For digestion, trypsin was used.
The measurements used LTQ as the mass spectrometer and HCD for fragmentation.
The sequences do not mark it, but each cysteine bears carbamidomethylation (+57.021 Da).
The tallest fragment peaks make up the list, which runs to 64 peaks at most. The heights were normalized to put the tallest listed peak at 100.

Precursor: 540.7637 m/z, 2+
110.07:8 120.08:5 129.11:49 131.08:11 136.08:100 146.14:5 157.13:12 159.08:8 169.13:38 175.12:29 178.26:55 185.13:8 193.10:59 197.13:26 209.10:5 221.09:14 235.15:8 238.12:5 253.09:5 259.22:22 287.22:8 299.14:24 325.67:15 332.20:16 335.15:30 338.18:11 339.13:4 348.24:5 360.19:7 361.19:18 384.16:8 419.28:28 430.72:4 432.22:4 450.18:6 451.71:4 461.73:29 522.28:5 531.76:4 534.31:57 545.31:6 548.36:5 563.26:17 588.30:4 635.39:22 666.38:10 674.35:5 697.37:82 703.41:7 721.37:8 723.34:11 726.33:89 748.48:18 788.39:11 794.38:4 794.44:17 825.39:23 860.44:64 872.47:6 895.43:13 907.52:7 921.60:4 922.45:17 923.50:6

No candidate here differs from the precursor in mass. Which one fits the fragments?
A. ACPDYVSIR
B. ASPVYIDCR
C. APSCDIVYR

Choice B, ASPVYIDCR. How many b and y ions match? 1 for A, 9 for B and 3 for C.

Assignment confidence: 99%
Ion assignments: {"131.08": "a2", "136.08": "imm(Y)", "159.08": "b2", "175.12": "y1", "238.12": "b3-18", "335.15": "y2", "360.19": "internal PVY", "450.18": "y3", "461.73": "y7^2+", "531.76": "parent-18^2+", "563.26": "y4", "588.30": "internal PVYID", "726.33": "y5", "825.39": "y6", "922.45": "y7"}